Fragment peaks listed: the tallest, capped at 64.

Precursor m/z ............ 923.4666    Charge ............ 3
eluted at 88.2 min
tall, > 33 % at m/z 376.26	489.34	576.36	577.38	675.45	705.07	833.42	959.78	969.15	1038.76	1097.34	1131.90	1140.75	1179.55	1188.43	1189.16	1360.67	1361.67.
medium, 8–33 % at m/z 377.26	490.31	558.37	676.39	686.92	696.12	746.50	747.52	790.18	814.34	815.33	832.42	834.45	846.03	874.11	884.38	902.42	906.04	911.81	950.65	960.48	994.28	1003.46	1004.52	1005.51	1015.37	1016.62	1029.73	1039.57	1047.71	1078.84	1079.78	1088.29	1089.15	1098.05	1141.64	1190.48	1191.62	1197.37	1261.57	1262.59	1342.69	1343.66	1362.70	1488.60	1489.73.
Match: LATTAC[Carbamidomethyl]TLGDGEAVGADSGTSSAVSLK[TMT6plex]
Match probability: 0.99
Close rivals: none
Molecular formula: C111[13C]4H195N30[15N]O45S | Monoisotopic mass: 2767.3749 Da | Precursor mass error: +1.1 ppm | Explained intensity: 55% | Backbone bonds with an ion: 12 of 26 | From protein: SUN domain-containing protein 1 (SUN1, O94901) | Position in protein: 58-84 | Taxon: Homo sapiens | Observed mass: 2767.378 Da | Residues whose order the peaks leave open: L1-T4, A5-L8, G9-E12, G15-A16, D17-S21
Fragment ions:
376.26 y1
377.26 y1+i
489.34 y2
490.31 y2+i
558.37 y3-H2O
576.36 y3
577.38 y3+i
675.45 y4
676.39 y4+i
705.07 y13²⁺
746.50 y5
747.52 y5+i
790.18 y15²⁺
814.34 b8-H2O
832.42 b8
833.42 y6
834.45 y6+i
874.11 y17-H2O²⁺ or b19²⁺
969.15 y19²⁺
1016.62 y20-H2O²⁺
1047.71 b23²⁺
1097.34 b24²⁺
1140.75 b25²⁺
1190.48 b12
1191.62 y23²⁺
1197.37 b26²⁺
1261.57 b13
1360.67 b14
1488.60 b16
1489.73 b16+i

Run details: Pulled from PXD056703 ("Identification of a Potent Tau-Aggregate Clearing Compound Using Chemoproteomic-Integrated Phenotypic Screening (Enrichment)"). The sample derives from Homo sapiens. Sample conditions: strain: SH-SY5Y; material: cell lysate; extract: streptavidin enrichment of probe-labelled proteins. Peptides were produced with trypsin as the protease. Acquired on Orbitrap Fusion Lumos with CID. Fragment m/z values are accurate only to about 0.5.